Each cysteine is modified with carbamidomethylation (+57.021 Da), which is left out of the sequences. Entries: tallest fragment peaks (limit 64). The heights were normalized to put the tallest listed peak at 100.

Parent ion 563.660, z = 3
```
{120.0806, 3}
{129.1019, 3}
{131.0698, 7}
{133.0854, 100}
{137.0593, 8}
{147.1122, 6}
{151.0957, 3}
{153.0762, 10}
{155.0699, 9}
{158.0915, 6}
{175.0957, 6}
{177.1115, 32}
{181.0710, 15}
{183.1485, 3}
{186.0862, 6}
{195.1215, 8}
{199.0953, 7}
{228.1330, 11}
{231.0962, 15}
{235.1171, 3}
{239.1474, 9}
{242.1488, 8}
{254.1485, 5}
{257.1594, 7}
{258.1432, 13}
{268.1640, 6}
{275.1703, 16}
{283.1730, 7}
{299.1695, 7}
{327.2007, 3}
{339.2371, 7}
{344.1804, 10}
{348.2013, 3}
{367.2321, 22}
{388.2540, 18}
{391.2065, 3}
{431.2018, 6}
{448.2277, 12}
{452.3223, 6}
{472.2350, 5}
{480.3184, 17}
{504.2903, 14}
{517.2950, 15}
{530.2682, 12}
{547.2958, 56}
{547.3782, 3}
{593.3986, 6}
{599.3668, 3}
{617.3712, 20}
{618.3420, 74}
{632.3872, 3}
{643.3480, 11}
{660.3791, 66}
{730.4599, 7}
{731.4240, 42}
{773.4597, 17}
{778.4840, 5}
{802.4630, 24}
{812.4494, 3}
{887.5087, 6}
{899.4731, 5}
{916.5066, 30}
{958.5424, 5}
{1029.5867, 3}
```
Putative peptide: [Carbamyl]-HPIGVLLNAITELQK
Match confidence: near certain
Modifications: carbamylation on the N-terminus; Bond coverage: 13 of 14; Source protein: Protein MEMO1 (MEMO1, Q9Y316); Residues: 247-261; Stretches of unproven order: P2-I3
Ion assignments: 129.1019 y1-H2O | 147.1122 y1 | 153.0762 a1 | 158.0915 int NA-CO | 181.0710 b1 | 186.0862 int NA | 228.1330 int LN | 231.0962 int TE | 242.1488 int LQ | 257.1594 y2-H2O | 258.1432 y2-NH3 | 268.1640 int PIG | 275.1703 y2 | 299.1695 int LNA | 344.1804 int ITE | 367.2321 int PIGV | 388.2540 y3 | 391.2065 b3 | 448.2277 b4 | 472.2350 int TELQ | 480.3184 int PIGVL | 517.2950 y4 | 547.2958 b5 | 593.3986 int PIGVLL | 618.3420 y5 | 632.3872 a6 | 660.3791 b6 | 731.4240 y6 | 773.4597 b7 | 802.4630 y7 | 887.5087 b8 | 899.4731 y8-NH3 | 916.5066 y8 | 958.5424 b9 | 1029.5867 y9

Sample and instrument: Species sampled: Homo sapiens. Proteins were proteolysed with trypsin. Peptide fragmentation: HCD.